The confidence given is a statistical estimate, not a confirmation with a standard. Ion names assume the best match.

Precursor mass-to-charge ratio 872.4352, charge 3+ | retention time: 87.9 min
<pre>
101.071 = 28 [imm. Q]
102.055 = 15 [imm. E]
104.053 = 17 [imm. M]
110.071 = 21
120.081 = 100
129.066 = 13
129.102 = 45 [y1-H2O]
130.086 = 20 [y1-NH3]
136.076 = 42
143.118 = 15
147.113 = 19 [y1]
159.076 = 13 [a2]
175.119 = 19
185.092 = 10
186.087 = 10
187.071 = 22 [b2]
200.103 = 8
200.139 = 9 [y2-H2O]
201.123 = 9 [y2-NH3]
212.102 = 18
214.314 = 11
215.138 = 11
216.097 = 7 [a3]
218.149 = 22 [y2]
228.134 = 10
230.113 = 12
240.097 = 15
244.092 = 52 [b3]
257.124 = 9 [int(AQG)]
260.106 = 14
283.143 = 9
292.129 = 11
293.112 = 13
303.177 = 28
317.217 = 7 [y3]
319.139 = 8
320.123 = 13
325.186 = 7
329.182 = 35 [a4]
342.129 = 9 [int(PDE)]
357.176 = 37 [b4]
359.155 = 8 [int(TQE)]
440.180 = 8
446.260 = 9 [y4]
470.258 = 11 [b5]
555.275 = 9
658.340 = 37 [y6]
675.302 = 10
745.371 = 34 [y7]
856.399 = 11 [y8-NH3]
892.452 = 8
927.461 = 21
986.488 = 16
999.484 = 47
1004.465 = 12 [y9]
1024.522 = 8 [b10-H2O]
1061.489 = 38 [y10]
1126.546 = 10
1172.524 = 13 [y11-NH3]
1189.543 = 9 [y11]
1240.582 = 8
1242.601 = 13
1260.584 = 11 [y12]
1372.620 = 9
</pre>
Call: DAGIITQETLEALAQGMQSPDEVAK [very high, 99%]
Modifications: none | Chemical formula: C110H183N29O42S | Theoretical neutral mass: 2614.2796 Da | Mass error: +1.6 ppm | Intensity explained: 50% | Bonds covered: 14 of 24 | Protein match: Epiplakin (Eppk1, Q8R0W0) | Protein's organism: Mus musculus | Neutral mass: 2614.284 Da | Residues whose order the peaks leave open: D1-A2, T6-L13, M17-Q18, P20-D21

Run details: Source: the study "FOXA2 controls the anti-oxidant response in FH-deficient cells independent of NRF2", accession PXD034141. The sample material stems from Mus musculus. Conditions of this sample: strain: Fh1-/- clone 1 cell line; material: cells; genotype: Fh1 knockout; time: 48 hours culture; extract: RIME immunoprecipitation, on-bead tryptic digest. Peptides were produced with trypsin as the protease. MS instrument: Q Exactive HF | fragmentation: HCD.